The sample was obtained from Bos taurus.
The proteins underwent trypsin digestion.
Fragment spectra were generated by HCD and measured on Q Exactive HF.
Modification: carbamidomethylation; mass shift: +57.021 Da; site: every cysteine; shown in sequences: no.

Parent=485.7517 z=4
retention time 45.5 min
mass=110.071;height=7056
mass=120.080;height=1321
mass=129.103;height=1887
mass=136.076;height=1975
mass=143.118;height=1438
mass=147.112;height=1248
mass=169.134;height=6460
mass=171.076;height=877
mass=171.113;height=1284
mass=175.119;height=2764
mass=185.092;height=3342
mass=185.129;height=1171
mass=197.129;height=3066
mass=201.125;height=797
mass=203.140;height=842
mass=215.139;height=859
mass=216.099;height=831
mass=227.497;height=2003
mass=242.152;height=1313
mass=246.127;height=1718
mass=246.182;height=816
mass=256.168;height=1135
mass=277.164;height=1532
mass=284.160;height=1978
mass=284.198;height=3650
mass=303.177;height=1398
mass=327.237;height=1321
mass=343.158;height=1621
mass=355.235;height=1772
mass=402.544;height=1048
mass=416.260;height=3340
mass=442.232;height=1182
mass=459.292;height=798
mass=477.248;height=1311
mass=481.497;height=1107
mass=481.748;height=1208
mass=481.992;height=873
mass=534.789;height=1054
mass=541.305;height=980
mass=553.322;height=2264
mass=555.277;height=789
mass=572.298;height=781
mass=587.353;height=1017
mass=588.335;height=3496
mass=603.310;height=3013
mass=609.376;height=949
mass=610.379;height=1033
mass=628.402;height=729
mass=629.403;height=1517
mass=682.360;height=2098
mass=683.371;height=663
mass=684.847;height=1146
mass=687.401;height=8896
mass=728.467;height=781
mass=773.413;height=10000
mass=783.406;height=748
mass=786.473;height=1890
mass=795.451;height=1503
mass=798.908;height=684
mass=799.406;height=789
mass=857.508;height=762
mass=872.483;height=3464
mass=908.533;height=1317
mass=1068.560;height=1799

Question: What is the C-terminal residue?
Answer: That is arginine (R).

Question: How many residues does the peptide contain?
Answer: 15 residues in total.

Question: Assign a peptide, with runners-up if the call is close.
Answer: KNTDLYHCLLEHLQR (prob. 0.99)

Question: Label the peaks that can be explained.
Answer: [(110.071, "H immonium"), (416.260, "y3"), (603.310, "y9++"), (175.119, "y1"), (553.322, "y4"), (682.360, "y5"), (136.076, "Y immonium"), (1068.560, "y8"), (277.164, "y4++"), (795.451, "y6"), (303.177, "y2"), (908.533, "y7"), (481.748, "parent-NH3++++ isotope"), (684.847, "y10++"), (481.497, "parent-NH3++++"), (534.789, "y8++"), (402.544, "y9+++"), (555.277, "b5-NH3"), (799.406, "y12++ isotope"), (572.298, "b5"), (798.908, "y12++")]

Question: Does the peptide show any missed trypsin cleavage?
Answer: 1 skipped, after K1.

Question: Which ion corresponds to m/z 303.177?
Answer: That peak, m/z 303.177, is y2: the last 2 residues (QR), charge 1+.

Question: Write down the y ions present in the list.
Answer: y1, y2, y3, y4, y5, y6, y7, y8, y9, y10 and y12.